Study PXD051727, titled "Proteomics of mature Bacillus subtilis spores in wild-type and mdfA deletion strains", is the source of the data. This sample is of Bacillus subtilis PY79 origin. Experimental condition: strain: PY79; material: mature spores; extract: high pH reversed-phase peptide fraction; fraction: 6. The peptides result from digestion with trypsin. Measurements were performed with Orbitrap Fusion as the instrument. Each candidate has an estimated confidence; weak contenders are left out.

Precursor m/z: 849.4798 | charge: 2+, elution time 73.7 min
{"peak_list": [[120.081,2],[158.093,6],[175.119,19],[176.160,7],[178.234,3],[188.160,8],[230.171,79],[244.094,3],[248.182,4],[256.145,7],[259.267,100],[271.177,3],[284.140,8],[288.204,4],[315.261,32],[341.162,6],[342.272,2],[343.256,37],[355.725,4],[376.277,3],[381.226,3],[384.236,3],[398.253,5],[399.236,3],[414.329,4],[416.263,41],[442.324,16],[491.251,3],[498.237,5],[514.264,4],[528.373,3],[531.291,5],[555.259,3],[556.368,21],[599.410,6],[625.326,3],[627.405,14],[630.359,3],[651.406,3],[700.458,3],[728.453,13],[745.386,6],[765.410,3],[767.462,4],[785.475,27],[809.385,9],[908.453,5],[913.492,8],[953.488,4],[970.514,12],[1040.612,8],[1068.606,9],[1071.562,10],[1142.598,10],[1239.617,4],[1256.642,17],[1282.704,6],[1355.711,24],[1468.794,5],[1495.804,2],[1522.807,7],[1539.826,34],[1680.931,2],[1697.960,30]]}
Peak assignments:
y1 175.119
y2 288.204
y3 416.263
y4 531.291
y5 630.359
y7 913.492
y8 970.514
y9 1071.562
y10 1142.598
y11 1256.642
y12 1355.711
b1 343.256
b2 442.324
b3 556.368
b4 627.405
b5 728.453
b6 785.475
b8 1068.606
b10 1282.704
y1-NH3 158.093
y2-NH3 271.177
y3-H2O 398.253
y3-NH3 399.236
y4-NH3 514.264
y8-NH3 953.488
y11-NH3 1239.617
b6-H2O 767.462
a1 315.261
a2 414.329
a3 528.373
a4 599.410
a5 700.458
a8 1040.612
parent 1697.960
int DQ 244.094
int PW-CO 256.145
int PW 284.140
int GPW 341.162
int PWVD 498.237
cleaved tag 230.171
Suggested sequence: (tmt)-IVNATGPWVDQLR
Certainty: 99%
PTMs: a TMT 6/10/11-plex tag on the N-terminus | Elemental formula: C74[13C]4H125N20[15N]O21 | Calculated mass: 1696.9463 Da | Explained intensity: 70% | Bonds covered: 11 of 12 | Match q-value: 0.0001 | Species: Bacillus subtilis | Stretches of unproven order: P7-W8